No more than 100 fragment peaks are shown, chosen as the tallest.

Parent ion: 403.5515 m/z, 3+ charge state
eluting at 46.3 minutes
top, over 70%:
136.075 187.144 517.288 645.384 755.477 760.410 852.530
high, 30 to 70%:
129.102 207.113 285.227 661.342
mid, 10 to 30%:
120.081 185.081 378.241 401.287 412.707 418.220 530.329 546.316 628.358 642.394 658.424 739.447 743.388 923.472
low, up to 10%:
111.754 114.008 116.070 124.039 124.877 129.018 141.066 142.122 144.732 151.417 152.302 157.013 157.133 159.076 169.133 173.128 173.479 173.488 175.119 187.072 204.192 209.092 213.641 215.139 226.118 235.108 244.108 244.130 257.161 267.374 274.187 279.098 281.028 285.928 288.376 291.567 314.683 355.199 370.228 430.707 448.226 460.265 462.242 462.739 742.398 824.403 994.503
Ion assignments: 274.187: y_2+ +RV, 460.265: y_3+ +W, 517.288: y_4+ +G, 645.384: y_5+ +K, 760.410: y_6+ +D, 923.472: y_7+ +Y, 462.242: y_7++, 994.503: y_8+ +A, 215.139: b_2+ +TL, 257.161: y_2-NH3+, 628.358: y_5-NH3+, 314.683: y_5-NH3++, 742.398: y_6-H2O+, 743.388: y_6-NH3+, 187.144: a_2+, 207.113: internal AY-CO, 235.108: internal AY, 244.108: internal GW, 244.130: internal DK, 279.098: internal YD, 136.075: imm. Y
Plausible peptides:
- TLAYDKGWRV, near certain, 99%
PTMs: none | Elemental formula: C56H85N15O15 | Theoretical neutral mass: 1207.6350 Da | Stretches of unproven order: T1-L2, R9-V10

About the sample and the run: The sample originates from Homo sapiens. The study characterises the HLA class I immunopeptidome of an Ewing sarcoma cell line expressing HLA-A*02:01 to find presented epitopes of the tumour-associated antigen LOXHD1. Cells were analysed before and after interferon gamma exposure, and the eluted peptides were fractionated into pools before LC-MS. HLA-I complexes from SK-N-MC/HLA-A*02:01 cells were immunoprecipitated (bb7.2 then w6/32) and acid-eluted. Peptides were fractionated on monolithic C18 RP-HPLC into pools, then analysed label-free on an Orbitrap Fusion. Sample details: run type: fraction series; strain: SK-N-MC expressing HLA-A*02:01; material: cells; health: Ewing sarcoma; treatment: untreated; extract: HLA class I peptides (bb7.2 immunoprecipitation); fraction: 10. The peptides were not produced by a protease digestion step. The mass spectrometer was Orbitrap Fusion.